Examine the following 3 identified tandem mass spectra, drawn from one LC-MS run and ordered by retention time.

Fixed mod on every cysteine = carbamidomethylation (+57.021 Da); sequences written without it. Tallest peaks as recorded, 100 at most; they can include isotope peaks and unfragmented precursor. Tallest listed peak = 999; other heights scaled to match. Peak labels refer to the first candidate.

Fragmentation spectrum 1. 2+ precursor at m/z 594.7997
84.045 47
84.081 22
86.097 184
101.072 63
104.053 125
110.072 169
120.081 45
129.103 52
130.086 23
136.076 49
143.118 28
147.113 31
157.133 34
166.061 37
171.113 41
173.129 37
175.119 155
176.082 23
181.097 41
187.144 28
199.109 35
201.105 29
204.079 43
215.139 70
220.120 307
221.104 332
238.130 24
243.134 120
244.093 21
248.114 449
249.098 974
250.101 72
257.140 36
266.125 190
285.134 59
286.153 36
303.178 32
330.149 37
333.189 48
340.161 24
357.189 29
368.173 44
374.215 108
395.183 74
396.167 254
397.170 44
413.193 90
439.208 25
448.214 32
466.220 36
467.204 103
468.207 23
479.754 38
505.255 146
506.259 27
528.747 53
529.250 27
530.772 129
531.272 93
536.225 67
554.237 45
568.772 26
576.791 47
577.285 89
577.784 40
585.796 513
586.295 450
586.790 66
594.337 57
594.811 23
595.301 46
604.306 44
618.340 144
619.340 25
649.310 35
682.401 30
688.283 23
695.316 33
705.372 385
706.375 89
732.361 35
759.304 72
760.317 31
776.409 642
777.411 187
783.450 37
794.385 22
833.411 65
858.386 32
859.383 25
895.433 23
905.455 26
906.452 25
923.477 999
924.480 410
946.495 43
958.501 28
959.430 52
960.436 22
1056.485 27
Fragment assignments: {"175.12": "y1 +R", "303.18": "y2 +Q", "374.22": "y3 +A", "505.26": "y4 +M", "618.34": "y5 +L", "705.37": "y6 +S", "776.41": "y7 +A", "923.48": "y8 +F", "530.77": "y9²⁺ +H", "266.13": "b2 +QH", "413.19": "b3 +F", "286.15": "y2-NH3", "357.19": "y3-NH3", "248.11": "b2-H2O", "249.10": "b2-NH3", "395.18": "b3-H2O", "396.17": "b3-NH3", "466.22": "b4-H2O", "467.20": "b4-NH3", "554.24": "b5-NH3", "101.07": "a1", "238.13": "a2", "585.80": "precursor-H2O²⁺", "257.14": "internal HF-CO", "285.13": "internal HF", "84.05": "imm. Q-NH3", "86.10": "imm. L/I", "104.05": "imm. M", "110.07": "imm. H", "120.08": "imm. F", "250.10": "b2-NH3 13C", "397.17": "b3-NH3 13C", "468.21": "b4-NH3 13C", "506.26": "y4 13C", "531.27": "y9²⁺ 13C", "586.30": "precursor-H2O²⁺ 13C", "586.79": "precursor-H2O²⁺ 13C2", "619.34": "y5 13C", "706.38": "y6 13C", "777.41": "y7 13C", "924.48": "y8 13C"}
Rank 1: QHFASLMAQR
Est. probability: 0.99
Alternative assignments: nothing close
Modified residues: none | Elemental formula: C51H81N17O14S | Neutral mass: 1187.585 Da | Order not shown by the fragments: none

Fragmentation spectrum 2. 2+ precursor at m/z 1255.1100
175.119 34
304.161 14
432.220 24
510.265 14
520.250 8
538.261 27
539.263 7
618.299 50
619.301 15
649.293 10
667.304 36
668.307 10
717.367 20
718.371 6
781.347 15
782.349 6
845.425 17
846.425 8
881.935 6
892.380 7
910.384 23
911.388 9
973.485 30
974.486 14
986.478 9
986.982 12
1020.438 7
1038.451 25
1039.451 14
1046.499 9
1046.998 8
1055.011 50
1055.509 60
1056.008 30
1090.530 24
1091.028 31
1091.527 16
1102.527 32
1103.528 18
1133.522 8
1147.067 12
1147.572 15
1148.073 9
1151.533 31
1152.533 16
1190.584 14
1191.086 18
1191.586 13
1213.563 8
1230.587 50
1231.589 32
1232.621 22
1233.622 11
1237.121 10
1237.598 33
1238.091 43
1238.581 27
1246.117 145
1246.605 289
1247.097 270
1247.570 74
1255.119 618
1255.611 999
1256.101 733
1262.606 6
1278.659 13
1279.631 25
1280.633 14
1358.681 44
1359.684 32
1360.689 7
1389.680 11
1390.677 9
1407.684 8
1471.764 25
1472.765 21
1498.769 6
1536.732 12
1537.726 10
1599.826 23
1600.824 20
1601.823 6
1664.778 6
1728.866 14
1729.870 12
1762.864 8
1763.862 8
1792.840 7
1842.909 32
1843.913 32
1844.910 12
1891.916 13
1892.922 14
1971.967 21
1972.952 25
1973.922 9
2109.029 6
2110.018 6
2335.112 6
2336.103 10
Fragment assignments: {"175.12": "y1 +R", "304.16": "y2 +E", "432.22": "y3 +Q", "618.30": "y4 +W", "717.37": "y5 +V", "845.43": "y6 +Q", "973.49": "y7 +Q", "1102.53": "y8 +E", "1230.59": "y9 +Q", "1358.68": "y10 +K", "1471.76": "y11 +L", "1599.83": "y12 +Q", "1728.87": "y13 +E", "1842.91": "y14 +N", "1971.97": "y15 +E", "986.48": "y15²⁺", "2109.03": "y16 +H", "1055.01": "y16²⁺", "1090.53": "y17²⁺ +A", "1147.07": "y18²⁺ +L", "1190.58": "y19²⁺ +S", "538.26": "b5", "667.30": "b6 +E", "781.35": "b7 +N", "910.38": "b8 +E", "1038.45": "b9 +Q", "1151.53": "b10 +L", "1279.63": "b11 +K", "1407.68": "b12 +Q", "1536.73": "b13 +E", "1664.78": "b14 +Q", "1792.84": "b15 +Q", "1891.92": "b16 +V", "2335.11": "b19 +WQE", "1213.56": "y9-NH3", "1046.50": "y16-NH3²⁺", "520.25": "b5-H2O", "649.29": "b6-H2O", "892.38": "b8-H2O", "1020.44": "b9-H2O", "1133.52": "b10-H2O", "1262.61": "b11-NH3", "1389.68": "b12-H2O", "510.27": "a5", "1246.61": "precursor-NH3²⁺", "1255.12": "precursor²⁺", "539.26": "b5 13C", "619.30": "y4 13C", "668.31": "b6 13C", "718.37": "y5 13C", "782.35": "b7 13C", "846.43": "y6 13C", "911.39": "b8 13C", "974.49": "y7 13C", "986.98": "y15²⁺ 13C", "1039.45": "b9 13C", "1047.00": "y16-NH3²⁺ 13C", "1055.51": "y16²⁺ 13C", "1056.01": "y16²⁺ 13C2", "1091.03": "y17²⁺ 13C", "1091.53": "y17²⁺ 13C2", "1103.53": "y8 13C", "1147.57": "y18²⁺ 13C", "1148.07": "y18²⁺ 13C2", "1152.53": "b10 13C", "1191.09": "y19²⁺ 13C", "1191.59": "y19²⁺ 13C2", "1231.59": "y9 13C", "1247.10": "precursor-NH3²⁺ 13C", "1255.61": "precursor²⁺ 13C", "1256.10": "precursor²⁺ 13C2", "1280.63": "b11 13C", "1359.68": "y10 13C", "1360.69": "y10 13C2", "1390.68": "b12-H2O 13C", "1472.77": "y11 13C", "1537.73": "b13 13C", "1600.82": "y12 13C", "1601.82": "y12 13C2", "1729.87": "y13 13C", "1843.91": "y14 13C", "1844.91": "y14 13C2", "1892.92": "b16 13C", "1972.95": "y15 13C", "2110.02": "y16 13C", "2336.10": "b19 13C"}
Rank 1: ESLAHENEQLKQEQQVWQER
Est. probability: 0.99
Alternative assignments: nothing close
Modified residues: none | Elemental formula: C106H165N33O38 | Neutral mass: 2508.205 Da | Order not shown by the fragments: none

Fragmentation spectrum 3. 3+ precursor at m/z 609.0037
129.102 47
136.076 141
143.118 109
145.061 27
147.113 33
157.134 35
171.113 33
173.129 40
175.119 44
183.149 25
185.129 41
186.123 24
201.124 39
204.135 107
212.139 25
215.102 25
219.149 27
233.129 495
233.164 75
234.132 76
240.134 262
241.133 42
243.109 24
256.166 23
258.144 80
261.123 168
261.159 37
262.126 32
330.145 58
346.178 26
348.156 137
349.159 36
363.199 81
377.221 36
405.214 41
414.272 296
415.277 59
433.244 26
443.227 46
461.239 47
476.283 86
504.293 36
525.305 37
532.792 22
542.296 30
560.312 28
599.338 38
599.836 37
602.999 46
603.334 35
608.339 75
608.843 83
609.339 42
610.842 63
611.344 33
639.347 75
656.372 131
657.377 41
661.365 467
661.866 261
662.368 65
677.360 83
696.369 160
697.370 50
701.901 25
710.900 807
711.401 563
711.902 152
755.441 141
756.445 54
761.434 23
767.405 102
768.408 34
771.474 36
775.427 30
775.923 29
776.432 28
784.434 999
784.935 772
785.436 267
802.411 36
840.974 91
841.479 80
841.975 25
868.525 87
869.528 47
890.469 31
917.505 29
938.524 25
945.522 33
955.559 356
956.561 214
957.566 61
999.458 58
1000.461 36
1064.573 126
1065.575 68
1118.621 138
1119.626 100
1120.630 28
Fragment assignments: {"175.12": "y1 +R", "363.20": "y3 +ST", "476.28": "y4 +I", "639.35": "y5 +Y", "696.37": "y6 +G", "767.41": "y7 +A", "1064.57": "y10 +PSI", "532.79": "y10²⁺", "610.84": "y11²⁺ +R", "661.37": "y12²⁺ +T", "710.90": "y13²⁺ +V", "784.43": "y14²⁺ +F", "840.97": "y15²⁺ +L", "145.06": "b2 +GS", "258.14": "b3 +L", "405.21": "b4 +F", "761.43": "b7 +VTR", "945.52": "b9 +PS", "775.43": "b15²⁺", "701.90": "y13-H2O²⁺", "240.13": "b3-H2O", "377.22": "a4", "603.00": "precursor-H2O³⁺", "157.13": "internal IA-CO", "173.13": "internal SL-CO", "185.13": "internal IA", "201.12": "internal SL", "233.16": "internal LF-CO", "261.16": "internal LF", "504.29": "internal FVTR", "136.08": "imm. Y", "603.33": "precursor-H2O³⁺ 13C", "611.34": "y11²⁺ 13C", "661.87": "y12²⁺ 13C", "662.37": "y12²⁺ 13C2", "697.37": "y6 13C", "711.40": "y13²⁺ 13C", "711.90": "y13²⁺ 13C2", "768.41": "y7 13C", "775.92": "b15²⁺ 13C", "776.43": "b15²⁺ 13C2", "784.94": "y14²⁺ 13C", "785.44": "y14²⁺ 13C2", "841.48": "y15²⁺ 13C", "841.98": "y15²⁺ 13C2", "1065.58": "y10 13C"}
Rank 1: GSLFVTRPSIAGYISTR
Est. probability: 0.99
Alternative assignments: nothing close
Modified residues: none | Elemental formula: C82H133N23O24 | Neutral mass: 1823.989 Da | Order not shown by the fragments: G1-S2, P8-S9

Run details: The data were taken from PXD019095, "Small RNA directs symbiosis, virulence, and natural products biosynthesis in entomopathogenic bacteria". Organism: Photorhabdus laumondii. The proteins had been digested by trypsin. Data were collected on Q Exactive.